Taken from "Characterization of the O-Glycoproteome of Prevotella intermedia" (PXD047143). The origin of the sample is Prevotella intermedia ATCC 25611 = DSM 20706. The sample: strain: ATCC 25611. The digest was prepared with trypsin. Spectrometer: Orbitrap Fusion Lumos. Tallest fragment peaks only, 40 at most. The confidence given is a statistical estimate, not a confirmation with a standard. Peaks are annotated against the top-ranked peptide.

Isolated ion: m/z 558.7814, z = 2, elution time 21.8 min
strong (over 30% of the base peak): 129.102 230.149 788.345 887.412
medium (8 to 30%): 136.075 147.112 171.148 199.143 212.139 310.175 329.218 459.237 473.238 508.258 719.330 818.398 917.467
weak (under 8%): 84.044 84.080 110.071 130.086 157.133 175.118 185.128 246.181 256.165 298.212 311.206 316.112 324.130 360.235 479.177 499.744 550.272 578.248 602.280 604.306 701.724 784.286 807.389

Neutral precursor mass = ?
1115.548 Da, where the mass equals 2 times (m/z − 1.00728).

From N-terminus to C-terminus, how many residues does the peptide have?
9 residues.

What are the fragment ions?
147.112	y1 +K
310.175	y2 +Y
473.238	y3 +Y
602.280	y4 +E
788.345	y6 +GE
887.412	y7 +V
508.258	y8(2+) +K
230.149	b2 +TK
329.218	b3 +V
807.389	b7
129.102	y1-H2O
130.086	y1-NH3
499.744	y8-NH3(2+)
212.139	b2-H2O
311.206	b3-H2O
550.272	p-NH3(2+)
316.112	internal-GEE
479.177	internal-GEEY
84.044	imm E-H2O
84.080	imm K-NH3
136.075	imm Y

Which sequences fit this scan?
TKVGEEYYK
Assignment confidence: near certain

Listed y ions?
y1, y2, y3, y4, y6, y7 and y8.